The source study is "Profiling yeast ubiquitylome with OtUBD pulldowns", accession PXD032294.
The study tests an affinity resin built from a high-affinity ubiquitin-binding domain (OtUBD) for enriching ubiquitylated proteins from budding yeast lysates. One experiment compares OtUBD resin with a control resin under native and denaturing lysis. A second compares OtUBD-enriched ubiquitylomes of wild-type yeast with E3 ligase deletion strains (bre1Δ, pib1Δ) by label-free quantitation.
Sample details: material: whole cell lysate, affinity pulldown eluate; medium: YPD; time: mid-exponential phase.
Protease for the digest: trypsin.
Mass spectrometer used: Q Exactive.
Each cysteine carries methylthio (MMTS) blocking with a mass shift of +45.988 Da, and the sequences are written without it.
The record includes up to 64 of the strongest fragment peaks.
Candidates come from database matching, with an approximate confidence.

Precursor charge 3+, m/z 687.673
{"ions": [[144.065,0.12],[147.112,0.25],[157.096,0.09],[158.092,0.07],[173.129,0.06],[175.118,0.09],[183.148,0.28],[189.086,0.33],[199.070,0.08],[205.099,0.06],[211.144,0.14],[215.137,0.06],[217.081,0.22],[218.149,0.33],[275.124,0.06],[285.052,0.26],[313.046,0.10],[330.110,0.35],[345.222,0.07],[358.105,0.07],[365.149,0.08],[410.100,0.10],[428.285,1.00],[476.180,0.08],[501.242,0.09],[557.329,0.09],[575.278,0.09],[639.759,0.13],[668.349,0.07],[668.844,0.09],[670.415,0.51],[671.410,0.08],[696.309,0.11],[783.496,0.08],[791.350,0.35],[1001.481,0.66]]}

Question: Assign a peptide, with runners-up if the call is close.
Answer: DTMQIHHGNDEILEPLAK
Chance of being right: 99%
Could also be: none found

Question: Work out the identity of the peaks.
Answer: {"147.11": "y1", "218.15": "y2", "428.29": "y4", "557.33": "y5", "670.42": "y6", "783.50": "y7", "668.35": "y12²⁺", "217.08": "b2", "476.18": "b4", "639.76": "b11²⁺", "696.31": "b12²⁺", "199.07": "b2-H2O", "330.11": "b3-H2O", "189.09": "a2", "183.15": "PL-CO internal", "211.14": "PL internal", "275.12": "HH internal"}

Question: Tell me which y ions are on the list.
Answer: y1, y2, y4, y5, y6, y7 and y12.